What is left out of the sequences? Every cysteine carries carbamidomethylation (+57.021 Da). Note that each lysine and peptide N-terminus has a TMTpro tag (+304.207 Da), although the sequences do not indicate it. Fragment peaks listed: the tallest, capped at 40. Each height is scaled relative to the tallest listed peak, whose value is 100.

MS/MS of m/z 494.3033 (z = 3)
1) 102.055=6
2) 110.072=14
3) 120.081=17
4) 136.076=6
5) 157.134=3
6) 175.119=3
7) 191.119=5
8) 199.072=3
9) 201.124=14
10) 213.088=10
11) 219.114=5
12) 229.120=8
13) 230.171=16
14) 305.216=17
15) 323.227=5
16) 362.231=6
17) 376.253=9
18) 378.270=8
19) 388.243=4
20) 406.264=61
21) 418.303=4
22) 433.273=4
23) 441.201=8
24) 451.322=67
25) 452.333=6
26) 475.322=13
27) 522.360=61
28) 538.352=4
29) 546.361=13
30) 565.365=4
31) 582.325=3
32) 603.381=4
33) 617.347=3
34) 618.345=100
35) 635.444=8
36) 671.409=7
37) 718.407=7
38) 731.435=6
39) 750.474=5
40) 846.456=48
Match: TPDIDLAK
Match confidence: 0.99
Other contenders: none close
Calculated mass: 1479.8794 Da | Matched intensity: 73% | From protein: Neural cell adhesion molecule 1 (Ncam1, P13595) | Position in protein: 1030-1037 | Measured neutral mass: 1479.888 Da | Order not shown by the fragments: P2-D3
Peak annotations: 451.322 -> y(1), 522.360 -> y(2), 635.444 -> y(3), 750.474 -> y(4), 406.264 -> b(1), 618.345 -> b(3), 731.435 -> b(4), 846.456 -> b(5), 378.270 -> a(1), 475.322 -> a(2), 201.124 -> int(DI-CO), 213.088 -> int(PD), 229.120 -> int(DI), 441.201 -> int(PDID), 305.216 -> whole tag

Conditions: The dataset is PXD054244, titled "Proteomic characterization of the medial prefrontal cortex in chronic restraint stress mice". The sample was prepared from Mus musculus. The digestion used trypsin. Acquired on Orbitrap Fusion Lumos.